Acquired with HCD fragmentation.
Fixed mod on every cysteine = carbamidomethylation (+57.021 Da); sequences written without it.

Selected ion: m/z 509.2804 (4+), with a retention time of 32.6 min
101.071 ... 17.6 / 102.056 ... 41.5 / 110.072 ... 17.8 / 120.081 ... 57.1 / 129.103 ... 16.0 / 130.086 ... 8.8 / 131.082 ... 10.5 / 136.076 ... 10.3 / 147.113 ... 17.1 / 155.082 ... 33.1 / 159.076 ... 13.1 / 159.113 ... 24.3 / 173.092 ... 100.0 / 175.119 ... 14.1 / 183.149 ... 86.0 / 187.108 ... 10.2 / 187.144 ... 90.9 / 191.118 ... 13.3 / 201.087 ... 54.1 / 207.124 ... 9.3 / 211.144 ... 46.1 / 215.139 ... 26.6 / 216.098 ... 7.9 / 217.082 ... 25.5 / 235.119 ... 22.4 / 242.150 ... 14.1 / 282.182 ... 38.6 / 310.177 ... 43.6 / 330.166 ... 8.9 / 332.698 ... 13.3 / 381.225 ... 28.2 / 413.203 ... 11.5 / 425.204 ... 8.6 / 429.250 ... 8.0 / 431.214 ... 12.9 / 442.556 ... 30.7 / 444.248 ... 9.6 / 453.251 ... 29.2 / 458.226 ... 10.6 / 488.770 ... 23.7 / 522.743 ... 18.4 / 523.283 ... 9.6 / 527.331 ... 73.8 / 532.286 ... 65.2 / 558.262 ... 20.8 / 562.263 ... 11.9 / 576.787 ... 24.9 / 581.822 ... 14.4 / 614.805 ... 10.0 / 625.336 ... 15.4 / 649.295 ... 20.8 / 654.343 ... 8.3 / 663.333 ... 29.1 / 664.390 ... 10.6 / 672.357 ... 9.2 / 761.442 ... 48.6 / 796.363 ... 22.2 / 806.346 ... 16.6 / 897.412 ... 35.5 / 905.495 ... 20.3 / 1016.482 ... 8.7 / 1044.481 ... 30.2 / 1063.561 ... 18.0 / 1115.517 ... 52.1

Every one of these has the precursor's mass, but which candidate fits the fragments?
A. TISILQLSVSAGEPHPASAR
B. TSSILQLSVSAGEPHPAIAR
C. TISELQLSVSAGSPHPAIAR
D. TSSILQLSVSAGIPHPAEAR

Answer: C
Ion matches (b and y): 2 for A, 6 for B, 16 for C and 1 for D.

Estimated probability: 0.99
Assignments: 187.144 [a2+], 527.331 [y5+], 532.286 [y11++], 761.442 [y7+], 102.056 [immonium E], 282.182 [int PAI], 453.251 [y9++], 381.225 [y7++], 215.139 [b2+], 488.770 [y10++], 905.495 [y9+], 1063.561 [y11+], 110.072 [immonium H], 101.071 [immonium Q], 625.336 [y13++], 581.822 [y12++], 175.119 [y1+], 332.698 [y6++], 431.214 [b4+], 413.203 [b4-H2O+], 458.226 [int SELQ], 664.390 [y6+], 444.248 [y9-H2O++], 523.283 [y11-H2O++], 672.357 [b6+], 330.166 [int ISE], 654.343 [b6-H2O+], 216.098 [int SAG]